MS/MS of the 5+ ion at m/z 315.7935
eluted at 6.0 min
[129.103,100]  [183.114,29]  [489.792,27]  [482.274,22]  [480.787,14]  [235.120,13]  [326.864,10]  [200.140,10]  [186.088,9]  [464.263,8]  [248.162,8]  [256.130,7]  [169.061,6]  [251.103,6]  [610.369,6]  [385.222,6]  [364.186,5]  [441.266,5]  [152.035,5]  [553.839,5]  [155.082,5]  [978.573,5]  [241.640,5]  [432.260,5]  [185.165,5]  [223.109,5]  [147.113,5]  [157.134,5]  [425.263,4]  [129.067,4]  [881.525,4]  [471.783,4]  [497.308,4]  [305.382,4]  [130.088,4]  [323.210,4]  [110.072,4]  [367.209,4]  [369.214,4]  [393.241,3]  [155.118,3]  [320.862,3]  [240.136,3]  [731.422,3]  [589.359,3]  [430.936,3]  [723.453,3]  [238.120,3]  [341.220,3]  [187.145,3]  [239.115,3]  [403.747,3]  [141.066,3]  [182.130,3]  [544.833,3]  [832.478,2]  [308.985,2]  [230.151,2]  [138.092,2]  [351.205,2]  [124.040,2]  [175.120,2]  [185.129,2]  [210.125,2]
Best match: GQVLAKPGTIKPHTK
Chance of being right: 99%
Modified residues: none; Formula: C71H123N21O19; Error: +0.4 ppm; Share of listed intensity explained: 75%; Bond coverage: 12 of 14; Observed mass: 1573.931 Da; Order not fixed by the main ion series: G1-Q2, G8-T9
Fragment matches:
m/z 129.103: y1-H2O
m/z 489.792: y9^2
m/z 482.274: y4
m/z 480.787: y9-H2O^2
m/z 235.120: internal-PH
m/z 326.864: y9^3
m/z 200.140: internal-AK
m/z 186.088: b2
m/z 464.263: y4-H2O
m/z 248.162: y2
m/z 256.130: internal-PGT
m/z 169.061: b2-NH3
m/z 610.369: y5
m/z 385.222: y3
m/z 441.266: y8^2
m/z 553.839: y10^2
m/z 155.082: internal-PG
m/z 978.573: y9
m/z 241.640: y4^2
m/z 432.260: y8-H2O^2
m/z 147.113: y1
m/z 157.134: internal-LA-CO
m/z 881.525: y8
m/z 497.308: internal-PGTIK
m/z 130.088: y1-NH3
m/z 110.072: Imm-H
m/z 367.209: y3-H2O
m/z 369.214: internal-PGTI
m/z 393.241: y11^3
m/z 589.359: y11^2
m/z 430.936: y12^3
m/z 723.453: y6
m/z 238.120: internal-PGT-H2O
m/z 341.220: internal-QVL
m/z 239.115: internal-HT
m/z 403.747: y7-H2O^2
m/z 544.833: y10-H2O^2
m/z 230.151: y2-H2O
m/z 185.129: internal-LA

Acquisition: Peptides were generated by digestion with trypsin. Fragment spectra were generated by HCD and measured on Q Exactive.